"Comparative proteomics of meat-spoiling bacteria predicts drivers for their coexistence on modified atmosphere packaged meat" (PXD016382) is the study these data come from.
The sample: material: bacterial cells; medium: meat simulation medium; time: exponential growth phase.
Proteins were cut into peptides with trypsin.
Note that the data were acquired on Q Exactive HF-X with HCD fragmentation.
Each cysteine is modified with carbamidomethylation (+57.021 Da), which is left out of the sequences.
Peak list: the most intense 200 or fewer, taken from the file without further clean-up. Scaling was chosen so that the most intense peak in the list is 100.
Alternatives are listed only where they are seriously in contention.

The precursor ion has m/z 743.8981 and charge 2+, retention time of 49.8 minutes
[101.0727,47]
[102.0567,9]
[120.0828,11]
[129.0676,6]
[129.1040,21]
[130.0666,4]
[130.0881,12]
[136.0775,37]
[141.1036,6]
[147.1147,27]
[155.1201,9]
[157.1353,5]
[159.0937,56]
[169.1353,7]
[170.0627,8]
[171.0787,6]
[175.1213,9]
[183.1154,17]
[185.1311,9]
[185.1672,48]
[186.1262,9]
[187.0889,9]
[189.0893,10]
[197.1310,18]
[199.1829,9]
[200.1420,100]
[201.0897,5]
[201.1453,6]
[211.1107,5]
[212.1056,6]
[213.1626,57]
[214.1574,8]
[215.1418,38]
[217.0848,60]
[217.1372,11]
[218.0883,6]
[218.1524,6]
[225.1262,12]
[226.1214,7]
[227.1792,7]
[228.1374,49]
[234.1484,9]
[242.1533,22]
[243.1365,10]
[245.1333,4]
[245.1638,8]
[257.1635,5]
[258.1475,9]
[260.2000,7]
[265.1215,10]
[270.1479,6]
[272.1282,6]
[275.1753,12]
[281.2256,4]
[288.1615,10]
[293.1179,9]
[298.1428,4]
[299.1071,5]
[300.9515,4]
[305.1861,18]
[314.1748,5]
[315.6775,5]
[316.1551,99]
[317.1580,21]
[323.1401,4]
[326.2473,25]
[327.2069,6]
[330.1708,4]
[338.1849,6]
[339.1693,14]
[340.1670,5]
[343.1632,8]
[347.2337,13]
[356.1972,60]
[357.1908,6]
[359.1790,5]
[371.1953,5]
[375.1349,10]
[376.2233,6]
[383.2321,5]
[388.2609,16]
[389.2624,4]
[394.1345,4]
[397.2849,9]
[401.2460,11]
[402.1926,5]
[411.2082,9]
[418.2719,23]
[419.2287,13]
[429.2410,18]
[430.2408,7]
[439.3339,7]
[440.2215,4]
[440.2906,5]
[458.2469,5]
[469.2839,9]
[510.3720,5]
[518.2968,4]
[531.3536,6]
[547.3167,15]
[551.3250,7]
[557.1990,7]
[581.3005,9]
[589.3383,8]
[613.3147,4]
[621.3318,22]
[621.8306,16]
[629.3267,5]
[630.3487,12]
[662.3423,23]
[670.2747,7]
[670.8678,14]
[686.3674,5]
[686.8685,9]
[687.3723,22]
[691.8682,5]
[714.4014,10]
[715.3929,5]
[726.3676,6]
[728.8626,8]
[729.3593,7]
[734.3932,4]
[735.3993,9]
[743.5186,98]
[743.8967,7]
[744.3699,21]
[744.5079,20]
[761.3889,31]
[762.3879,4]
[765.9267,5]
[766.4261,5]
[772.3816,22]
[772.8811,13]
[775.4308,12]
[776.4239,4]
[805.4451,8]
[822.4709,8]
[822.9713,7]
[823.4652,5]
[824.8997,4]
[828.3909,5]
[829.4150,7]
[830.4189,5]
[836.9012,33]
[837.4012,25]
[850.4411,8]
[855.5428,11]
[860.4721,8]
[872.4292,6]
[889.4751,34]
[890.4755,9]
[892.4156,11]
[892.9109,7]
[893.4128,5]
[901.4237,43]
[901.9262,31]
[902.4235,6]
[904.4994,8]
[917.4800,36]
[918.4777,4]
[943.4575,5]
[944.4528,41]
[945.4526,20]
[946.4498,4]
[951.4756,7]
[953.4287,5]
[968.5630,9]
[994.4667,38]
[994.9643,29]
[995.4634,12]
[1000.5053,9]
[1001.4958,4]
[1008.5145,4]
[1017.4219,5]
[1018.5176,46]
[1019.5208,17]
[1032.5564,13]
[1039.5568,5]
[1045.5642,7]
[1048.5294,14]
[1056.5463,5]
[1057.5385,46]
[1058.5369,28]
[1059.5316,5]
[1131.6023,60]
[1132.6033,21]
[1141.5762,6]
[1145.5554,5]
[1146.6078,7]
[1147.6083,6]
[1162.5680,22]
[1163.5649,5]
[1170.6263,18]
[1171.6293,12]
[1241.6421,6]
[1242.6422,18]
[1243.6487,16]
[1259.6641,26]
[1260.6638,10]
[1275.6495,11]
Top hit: NLQLENLDEASLK (prob. 99%)
Modified residues: none | Molecular formula: C63H107N17O24 | Precursor mass error: +9.5 ppm | Backbone bonds with an ion: 11 of 12 | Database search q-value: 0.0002 | Source protein: Helicase-exonuclease AddAB subunit AddB (addB, A0AAW9K0A0) | Protein's organism: Carnobacterium maltaromaticum
Assignments:
  101.0727 Imm-Q
  102.0567 Imm-E
  129.1040 y1-H2O
  130.0881 y1-NH3
  147.1147 y1
  200.1420 a2
  201.1453 a2 M+1
  211.1107 b2-NH3
  228.1374 b2
  260.2000 y2
  338.1849 b3-H2O
  339.1693 b3-NH3
  343.1632 NLD internal
  347.2337 y3
  356.1972 b3
  371.1953 QLE internal
  401.2460 y4-NH3
  418.2719 y4
  469.2839 b4
  547.3167 y5
  581.3005 b5-NH3
  621.3318 y11-H2O++
  621.8306 y11-H2O++ M+1
  662.3423 y6
  743.8967 p++
  775.4308 y7
  889.4751 y8
  890.4755 y8 M+1
  1000.5053 y9-H2O
  1001.4958 y9-NH3
  1018.5176 y9
  1019.5208 y9 M+1
  1131.6023 y10
  1132.6033 y10 M+1
  1241.6421 y11-H2O
  1242.6422 y11-NH3
  1243.6487 y11-NH3 M+1
  1259.6641 y11
  1260.6638 y11 M+1
Further peaks fit a co-eluting peptide: IVINMGVGDAVSNAK, 2+, precursor 744.41. Ions: b2 213.1626, y2 218.1524, b3 326.2473, y4 419.2287, b4 440.2906, y5 518.2968, y6 589.3383, y8 761.3889, y10 917.4800, y11 1048.5294, y12 1162.5680, y13 1275.6495